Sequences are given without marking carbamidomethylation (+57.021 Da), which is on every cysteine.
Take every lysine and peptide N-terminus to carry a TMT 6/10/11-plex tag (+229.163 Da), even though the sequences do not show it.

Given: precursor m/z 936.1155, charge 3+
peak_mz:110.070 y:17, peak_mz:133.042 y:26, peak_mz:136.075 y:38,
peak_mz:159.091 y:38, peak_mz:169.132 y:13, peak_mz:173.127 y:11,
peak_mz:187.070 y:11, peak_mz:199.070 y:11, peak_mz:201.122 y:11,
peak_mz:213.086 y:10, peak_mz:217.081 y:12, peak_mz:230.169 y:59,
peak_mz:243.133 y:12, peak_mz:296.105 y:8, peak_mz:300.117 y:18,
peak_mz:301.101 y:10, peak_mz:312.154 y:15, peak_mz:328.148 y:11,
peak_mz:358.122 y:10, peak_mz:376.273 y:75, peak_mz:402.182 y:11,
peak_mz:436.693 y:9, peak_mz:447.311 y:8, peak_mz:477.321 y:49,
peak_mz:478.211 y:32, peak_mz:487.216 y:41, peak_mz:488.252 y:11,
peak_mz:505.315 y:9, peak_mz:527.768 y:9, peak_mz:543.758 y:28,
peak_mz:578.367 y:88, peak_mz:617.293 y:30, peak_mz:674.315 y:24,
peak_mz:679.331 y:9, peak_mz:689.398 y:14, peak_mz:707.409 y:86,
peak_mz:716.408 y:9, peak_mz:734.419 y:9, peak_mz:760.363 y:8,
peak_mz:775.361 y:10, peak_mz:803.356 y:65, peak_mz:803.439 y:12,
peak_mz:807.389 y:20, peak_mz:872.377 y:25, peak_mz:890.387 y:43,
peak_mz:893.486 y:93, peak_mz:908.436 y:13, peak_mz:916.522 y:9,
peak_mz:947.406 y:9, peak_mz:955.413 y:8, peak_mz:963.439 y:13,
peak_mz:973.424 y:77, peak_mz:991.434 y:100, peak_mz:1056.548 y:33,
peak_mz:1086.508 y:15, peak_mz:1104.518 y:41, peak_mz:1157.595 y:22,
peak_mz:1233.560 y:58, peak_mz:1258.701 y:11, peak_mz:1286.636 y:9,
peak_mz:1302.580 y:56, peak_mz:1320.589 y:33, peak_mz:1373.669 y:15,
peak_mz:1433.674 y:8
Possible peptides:
1. EEEGESTLESLSETYWETTK | almost certain, 99%
Modifications: only the fixed ones | Chemical formula: C116[13C]8H190N24[15N]2O47 | Mass error: -8.5 ppm | Backbone bonds with an ion: 18 of 19 | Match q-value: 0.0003 | Observed mass: 2805.325 Da | Order not shown by the fragments: E1-E2
Fragment annotation:
immonium Y	136.075
immonium W	159.091
int SL-CO	173.127
int EG	187.070
int ES-H2O	199.070
int SL	201.122
int ES	217.081
intact tag	230.169
int LE	243.133
y1	376.273
y2	477.321
b2	488.252
y3	578.367
b3	617.293
b4	674.315
y4-H2O	689.398
y4	707.409
a5	775.361
b5	803.356
b6-H2O	872.377
b6	890.387
y5	893.486
a7	963.439
b7-H2O	973.424
b7	991.434
y6	1056.548
b8-H2O	1086.508
b8	1104.518
y7	1157.595
b9	1233.560
y8	1286.636
b10-H2O	1302.580
b10	1320.589
y9	1373.669
b11	1433.674

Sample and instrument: Proteolytic enzyme: trypsin. Ions fragmented via HCD.